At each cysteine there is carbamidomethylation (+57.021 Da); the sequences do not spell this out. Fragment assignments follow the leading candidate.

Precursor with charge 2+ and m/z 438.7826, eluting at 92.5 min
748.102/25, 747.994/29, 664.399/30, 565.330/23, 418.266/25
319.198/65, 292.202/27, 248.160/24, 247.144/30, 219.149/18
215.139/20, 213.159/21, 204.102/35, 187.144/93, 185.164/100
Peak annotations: 248.160: y2 +TK, 319.198: y3 +A, 418.266: y4 +V, 565.330: y5 +F, 664.399: y6 +V, 213.159: b2 +VL, 185.164: a2, 219.149: int. VF-CO, 247.144: int. VF
Putative peptide: VLVFVATK
Probability: 0.99
PTMs: none | Precursor error: +3.0 ppm | Backbone bonds with an ion: 5 of 7 | Neutral mass: 875.551 Da | Order not fixed by the main ion series: V1-L2, T7-K8

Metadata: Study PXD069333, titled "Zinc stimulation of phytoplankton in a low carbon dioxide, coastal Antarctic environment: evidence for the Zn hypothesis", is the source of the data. The sample: organism: marine phytoplankton community (marine metagenome); material: seawater particulate biomass on GFF filter; setting: coastal Antarctic surface ocean, shipboard incubation; treatment: unamended control. Proteolysis: trypsin. Mass spectrometer used: Orbitrap Fusion.